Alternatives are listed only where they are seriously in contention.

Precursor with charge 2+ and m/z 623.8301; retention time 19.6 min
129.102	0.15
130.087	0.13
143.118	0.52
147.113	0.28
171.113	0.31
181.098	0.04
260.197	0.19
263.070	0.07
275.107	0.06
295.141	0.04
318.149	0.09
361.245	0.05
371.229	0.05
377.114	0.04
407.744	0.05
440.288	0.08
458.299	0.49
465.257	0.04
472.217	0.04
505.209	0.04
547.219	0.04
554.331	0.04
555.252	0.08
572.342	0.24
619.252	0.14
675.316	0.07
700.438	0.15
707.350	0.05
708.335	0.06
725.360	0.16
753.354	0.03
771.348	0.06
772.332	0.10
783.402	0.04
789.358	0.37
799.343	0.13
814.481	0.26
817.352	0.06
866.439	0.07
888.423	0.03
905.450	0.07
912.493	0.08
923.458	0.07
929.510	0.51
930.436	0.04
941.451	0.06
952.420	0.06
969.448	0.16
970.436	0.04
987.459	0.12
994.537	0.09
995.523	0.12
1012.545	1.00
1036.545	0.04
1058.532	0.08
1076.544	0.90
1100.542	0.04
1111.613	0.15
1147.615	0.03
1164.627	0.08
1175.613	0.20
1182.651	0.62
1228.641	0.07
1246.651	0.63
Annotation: y(1)+ 147.113; y(2)+ 260.197; y(3)+ 361.245; y(4)+ 458.299; y(5)+ 572.342; y(6)+ 700.438; y(7)+ 814.481; y(7)++ 407.744; y(8)+ 929.510; y(8)++ 465.257; y(9)+ 1076.544; y(10)+ 1175.613; b(2)+ 171.113; b(3)+ 318.149; b(5)+ 547.219; b(6)+ 675.316; b(7)+ 789.358; b(9)+ 987.459; b(10)+ 1100.542; y(1)-H2O+ 129.102; y(1)-NH3+ 130.087; y(4)-H2O+ 440.288; y(5)-H2O+ 554.331; y(9)-CH4SO+ 1012.545; y(9)-H2O+ 1058.532; y(10)-CH4SO+ 1111.613; b(7)-CH4SO+ 725.360; b(7)-H2O+ 771.348; b(7)-NH3+ 772.332; b(9)-CH4SO+ 923.458; b(9)-H2O+ 969.448; b(9)-NH3+ 970.436; b(10)-CH4SO+ 1036.545; a(2)+ 143.118; p+ 1246.651; internal M(ox)D 263.070; internal M(ox)DN 377.114; internal DNKN 472.217; internal M(ox)DNK 505.209
First choice: AVM(ox)DNKNPTIK [firm, 99%]
Calculated monoisotopic mass: 1245.6387 Da
Precursor mass error: +5.6 ppm
Share of listed intensity explained: 78%
Cleavages seen: 10 of 10
Measured neutral mass: 1245.646 Da
Residues the ladder does not order: none

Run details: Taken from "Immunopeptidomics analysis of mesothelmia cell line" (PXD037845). The sample derives from Homo sapiens. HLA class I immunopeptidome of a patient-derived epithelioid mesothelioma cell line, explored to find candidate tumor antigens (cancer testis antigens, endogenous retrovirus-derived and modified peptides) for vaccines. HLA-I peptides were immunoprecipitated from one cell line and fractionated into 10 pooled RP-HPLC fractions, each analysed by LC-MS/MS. Note that the peptides were measured with no protease digestion. Acquisition was done on Orbitrap Fusion.